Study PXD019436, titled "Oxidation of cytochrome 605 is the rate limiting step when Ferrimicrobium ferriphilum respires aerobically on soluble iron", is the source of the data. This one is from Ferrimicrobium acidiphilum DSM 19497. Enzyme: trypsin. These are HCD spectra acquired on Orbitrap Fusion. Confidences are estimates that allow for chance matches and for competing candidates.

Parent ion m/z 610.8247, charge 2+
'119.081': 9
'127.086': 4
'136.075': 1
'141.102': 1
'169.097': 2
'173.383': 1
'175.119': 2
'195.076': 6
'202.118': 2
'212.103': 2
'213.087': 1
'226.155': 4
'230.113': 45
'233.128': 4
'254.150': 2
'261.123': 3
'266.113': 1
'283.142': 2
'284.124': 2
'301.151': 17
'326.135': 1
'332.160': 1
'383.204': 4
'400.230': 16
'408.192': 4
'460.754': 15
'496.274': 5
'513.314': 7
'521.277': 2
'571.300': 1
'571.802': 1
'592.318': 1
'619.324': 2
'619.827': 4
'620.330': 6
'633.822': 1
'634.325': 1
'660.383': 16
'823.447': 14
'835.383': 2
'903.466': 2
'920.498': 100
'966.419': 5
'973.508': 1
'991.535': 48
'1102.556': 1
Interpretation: TQAPYFLPGAR
Conf.: near certain
Chemical formula: C57H85N15O15 | Intensity explained: 85% | Bonds covered: 7 of 10 | Protein: Probable acetyl-CoA acetyltransferase (FEAC_16510, A0A0D8FTW0) | Taxon: Ferrimicrobium acidiphilum | Observed mass: 1219.635 Da | Cleavage: one end was not made by the enzyme
Labelled peaks:
- y(1), 175.119
- y(4), 400.230
- y(5), 513.314
- y(6), 660.383
- y(7), 823.447
- y(8), 920.498
- y(8)^2, 460.754
- y(9), 991.535
- y(9)^2, 496.274
- b(2), 230.113
- b(3), 301.151
- y(4)-NH3, 383.204
- y(8)-NH3, 903.466
- b(2)-H2O, 212.103
- b(2)-NH3, 213.087
- b(3)-H2O, 283.142
- b(3)-NH3, 284.124
- a(2), 202.118
- internal AP-CO, 141.102
- internal AP, 169.097
- internal PY-CO, 233.128
- internal PY, 261.123
- internal APY, 332.160
- internal PYF, 408.192
- internal PYFL, 521.277
- immonium Y, 136.075